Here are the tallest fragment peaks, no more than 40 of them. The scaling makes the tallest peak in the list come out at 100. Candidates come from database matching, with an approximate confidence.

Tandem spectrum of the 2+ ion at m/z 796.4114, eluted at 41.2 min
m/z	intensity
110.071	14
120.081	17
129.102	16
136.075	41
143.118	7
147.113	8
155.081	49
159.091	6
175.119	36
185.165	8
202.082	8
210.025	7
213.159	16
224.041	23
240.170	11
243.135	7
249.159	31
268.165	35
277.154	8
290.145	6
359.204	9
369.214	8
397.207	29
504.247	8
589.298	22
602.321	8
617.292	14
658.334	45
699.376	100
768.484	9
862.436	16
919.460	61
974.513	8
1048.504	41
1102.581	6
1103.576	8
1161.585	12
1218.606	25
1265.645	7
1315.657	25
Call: LYPGLEGYPAQIDR, near certain, 99%
Mods: none; Matched intensity: 72%; Cleavages seen: 10 of 13; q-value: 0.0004; Residues whose order the peaks leave open: L1-Y2, A10-I12
Interpreted peaks:
- 699.376: y6
- 919.460: y8
- 155.081: int(PG)
- 658.334: y12++
- 136.075: imm. Y
- 1048.504: y9
- 175.119: y1
- 268.165: int(PGL)
- 249.159: a2
- 397.207: int(PGLE)
- 1315.657: y12
- 1218.606: y11
- 862.436: y7
- 617.292: int(PGLEGY)
- 1161.585: y10
- 277.154: b2
- 602.321: y5
- 243.135: int(LE)
- 290.145: y2

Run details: The proteins underwent trypsin digestion. Instrument of acquisition: Q Exactive HF.